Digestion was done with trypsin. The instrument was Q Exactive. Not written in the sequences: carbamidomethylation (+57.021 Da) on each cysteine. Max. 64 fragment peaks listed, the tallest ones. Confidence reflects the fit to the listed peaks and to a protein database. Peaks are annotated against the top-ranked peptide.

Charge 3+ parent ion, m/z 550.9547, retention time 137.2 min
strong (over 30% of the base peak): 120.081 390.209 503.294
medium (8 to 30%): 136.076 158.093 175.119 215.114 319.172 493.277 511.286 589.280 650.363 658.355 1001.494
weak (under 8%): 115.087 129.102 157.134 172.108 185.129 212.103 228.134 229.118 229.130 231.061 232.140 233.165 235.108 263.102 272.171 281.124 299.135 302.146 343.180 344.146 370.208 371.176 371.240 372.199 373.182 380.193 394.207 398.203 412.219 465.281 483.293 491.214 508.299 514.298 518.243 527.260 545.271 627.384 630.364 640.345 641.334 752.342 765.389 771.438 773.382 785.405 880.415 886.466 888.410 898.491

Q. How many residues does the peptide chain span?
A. Peptide length = 15 residues.

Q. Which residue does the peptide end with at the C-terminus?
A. Arginine (R)

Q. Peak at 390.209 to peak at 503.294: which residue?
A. The residue matching the gap of 113.085 is leucine or isoleucine (L/I), residue mass 113.084.

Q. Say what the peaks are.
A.
175.119	y1 +R
232.140	y2 +G
319.172	y3 +S
390.209	y4 +A
503.294	y5 +L
650.363	y6 +F
765.389	y7 +D
880.415	y8 +D
412.219	b4
511.286	b5 +V
658.355	b6 +F
771.438	b7 +L
886.466	b8 +D
1001.494	b9 +D
158.093	y1-NH3
215.114	y2-NH3
302.146	y3-NH3
372.199	y4-H2O
373.182	y4-NH3
394.207	b4-H2O
493.277	b5-H2O
640.345	b6-H2O
641.334	b6-NH3
483.293	a5
630.364	a6
157.134	int(LA-CO)
185.129	int(LA)
212.103	int(PN)
229.118	int(LD)
231.061	int(DD)
235.108	int(DF-CO)
263.102	int(DF)
281.124	int(PNS-H2O)
299.135	int(PNS)
344.146	int(LDD)
398.203	int(PNSV)
491.214	int(FLDD)
545.271	int(PNSVF)
120.081	Imm-F

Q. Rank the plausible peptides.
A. IPNSVFLDDFLASGR
Assignment confidence: 0.99
Next best: nothing close

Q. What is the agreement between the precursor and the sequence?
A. Theoretical m/z 550.9544; mass error +0.6 ppm.

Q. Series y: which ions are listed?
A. y1, y2, y3, y4, y5, y6, y7 and y8.

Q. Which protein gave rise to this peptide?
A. Acetoacetyl-CoA synthetase (aacs, A0A8C4HZ94), residues 255 to 269.